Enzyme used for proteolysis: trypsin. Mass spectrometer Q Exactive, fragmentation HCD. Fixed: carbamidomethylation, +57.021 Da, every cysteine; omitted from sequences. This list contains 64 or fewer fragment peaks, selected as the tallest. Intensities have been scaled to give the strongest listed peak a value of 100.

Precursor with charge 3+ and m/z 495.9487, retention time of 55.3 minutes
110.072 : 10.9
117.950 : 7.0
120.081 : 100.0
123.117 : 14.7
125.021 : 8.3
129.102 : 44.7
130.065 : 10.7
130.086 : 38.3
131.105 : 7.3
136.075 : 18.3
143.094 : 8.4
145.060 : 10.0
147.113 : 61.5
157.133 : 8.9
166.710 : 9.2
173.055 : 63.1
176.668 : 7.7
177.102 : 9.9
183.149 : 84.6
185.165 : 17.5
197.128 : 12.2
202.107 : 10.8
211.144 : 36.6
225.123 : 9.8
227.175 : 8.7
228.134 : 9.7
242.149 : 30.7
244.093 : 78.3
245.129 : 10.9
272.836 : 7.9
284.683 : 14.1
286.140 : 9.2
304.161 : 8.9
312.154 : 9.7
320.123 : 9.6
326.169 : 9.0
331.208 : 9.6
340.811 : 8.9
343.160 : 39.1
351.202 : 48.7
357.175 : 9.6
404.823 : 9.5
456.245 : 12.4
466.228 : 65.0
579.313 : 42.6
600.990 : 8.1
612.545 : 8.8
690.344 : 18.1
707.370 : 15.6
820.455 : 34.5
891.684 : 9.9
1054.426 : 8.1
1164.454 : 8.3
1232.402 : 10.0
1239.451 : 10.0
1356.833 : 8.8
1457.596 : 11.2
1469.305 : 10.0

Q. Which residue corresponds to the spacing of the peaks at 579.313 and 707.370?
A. The spacing comes out at 128.057. That corresponds to glutamine (Q), residue mass 128.059.

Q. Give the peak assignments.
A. y1 147.113 | y3 351.202 | y4 466.228 | y5 579.313 | y6 707.370 | y7 820.455 | b2 173.055 | b3 244.093 | b4 343.160 | b5 456.245 | y1-H2O 129.102 | y1-NH3 130.086 | y6-NH3 690.344 | a2 145.060 | int. LP-CO 183.149 | int. LP 211.144 | int. IL 227.175 | int. GAV 228.134 | int. LQ 242.149 | int. IN[Deamidated]G 286.140 | int. N[Deamidated]GF 320.123 | int. QIN[Deamidated] 357.175 | imm. F 120.081

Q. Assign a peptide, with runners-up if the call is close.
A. DGAVLPILQIN[Deamidated]GFK
Confidence: 99%

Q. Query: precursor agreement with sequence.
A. Against the calculated m/z of 495.9486, the error is +0.3 ppm.